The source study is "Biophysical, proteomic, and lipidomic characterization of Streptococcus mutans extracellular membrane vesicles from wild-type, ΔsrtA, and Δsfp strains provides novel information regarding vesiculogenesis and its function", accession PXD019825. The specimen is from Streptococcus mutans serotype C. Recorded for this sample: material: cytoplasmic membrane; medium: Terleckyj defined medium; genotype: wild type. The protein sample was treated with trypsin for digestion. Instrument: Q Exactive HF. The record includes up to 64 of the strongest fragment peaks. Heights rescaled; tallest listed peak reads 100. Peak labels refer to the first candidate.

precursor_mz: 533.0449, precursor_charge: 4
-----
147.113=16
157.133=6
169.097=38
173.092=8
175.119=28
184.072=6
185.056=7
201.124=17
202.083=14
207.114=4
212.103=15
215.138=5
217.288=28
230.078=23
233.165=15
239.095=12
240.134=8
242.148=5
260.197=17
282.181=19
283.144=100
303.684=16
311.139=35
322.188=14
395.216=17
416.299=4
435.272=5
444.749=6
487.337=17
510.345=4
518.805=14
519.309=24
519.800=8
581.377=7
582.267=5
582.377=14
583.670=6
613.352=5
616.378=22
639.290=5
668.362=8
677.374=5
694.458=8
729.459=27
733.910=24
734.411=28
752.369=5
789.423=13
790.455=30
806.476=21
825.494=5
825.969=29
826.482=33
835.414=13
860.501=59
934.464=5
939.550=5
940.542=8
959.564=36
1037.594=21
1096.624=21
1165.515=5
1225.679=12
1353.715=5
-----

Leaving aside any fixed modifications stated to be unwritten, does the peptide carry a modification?
No modifications to list.

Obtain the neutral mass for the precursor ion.
Result 2128.150 Da; calc: (m/z − 1.00728) × 4.

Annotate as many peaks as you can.
y1 175.12, y3 416.30, y4 487.34, y5 616.38, y6 729.46, y7 860.50, y8 959.56, y9 1096.62, y10 1225.68, y10++ 613.35, y11 1353.72, y11++ 677.37, y12++ 733.91, y13++ 790.46, y14++ 825.97, b2 311.14, y11-H2O++ 668.36, a2 283.14, internal AP 169.10, internal APA 240.13, internal LQ 242.15, internal PAL 282.18, y12++ isotope 734.41

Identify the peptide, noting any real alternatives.
1) FYAPALLQEHVMLEALKR	0.99

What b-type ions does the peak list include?
b2.

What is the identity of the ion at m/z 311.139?
m/z 311.139 corresponds to b2, i.e. the first 2 residues (FY), charge 1+.

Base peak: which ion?
The m/z 283.144 peak is a2, meaning the first 2 residues (FY), charge 1+, minus CO.

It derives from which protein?
Aminoacyltransferase FemA (IGS65_004445, A0AAX1K4X7), residues 334 to 351.